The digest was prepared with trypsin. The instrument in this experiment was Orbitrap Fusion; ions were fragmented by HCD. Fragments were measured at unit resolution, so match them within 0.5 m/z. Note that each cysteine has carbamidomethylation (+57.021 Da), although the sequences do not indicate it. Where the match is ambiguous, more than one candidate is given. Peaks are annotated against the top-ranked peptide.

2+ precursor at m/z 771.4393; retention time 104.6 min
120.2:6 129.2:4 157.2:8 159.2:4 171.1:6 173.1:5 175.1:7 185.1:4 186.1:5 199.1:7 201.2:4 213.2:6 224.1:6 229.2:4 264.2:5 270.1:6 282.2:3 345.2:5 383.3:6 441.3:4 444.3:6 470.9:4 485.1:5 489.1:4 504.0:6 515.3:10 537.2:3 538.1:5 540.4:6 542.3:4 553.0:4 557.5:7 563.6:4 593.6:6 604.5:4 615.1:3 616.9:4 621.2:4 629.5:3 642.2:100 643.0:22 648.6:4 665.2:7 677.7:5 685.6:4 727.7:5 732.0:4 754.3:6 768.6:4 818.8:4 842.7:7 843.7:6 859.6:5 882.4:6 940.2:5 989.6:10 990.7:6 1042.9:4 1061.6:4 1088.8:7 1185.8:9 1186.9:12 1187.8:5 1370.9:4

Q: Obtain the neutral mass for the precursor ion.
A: Multiplying (m/z − 1.00728) by 2 gives a neutral mass of 1540.864 Da.

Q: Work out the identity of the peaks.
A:
- 120.2: Imm-F
- 157.2: y1-H2O+
- 173.1: b2+
- 175.1: y1+
- 345.2: y3+
- 444.3: y4+
- 515.3: y5+
- 642.2: y12++
- 842.7: y8+
- 989.6: y9+
- 990.7: y9+ iso1
- 1088.8: y10+
- 1185.8: y11+

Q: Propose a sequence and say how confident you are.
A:
* ATSPPVFDVLAVLGR (prob. 99%)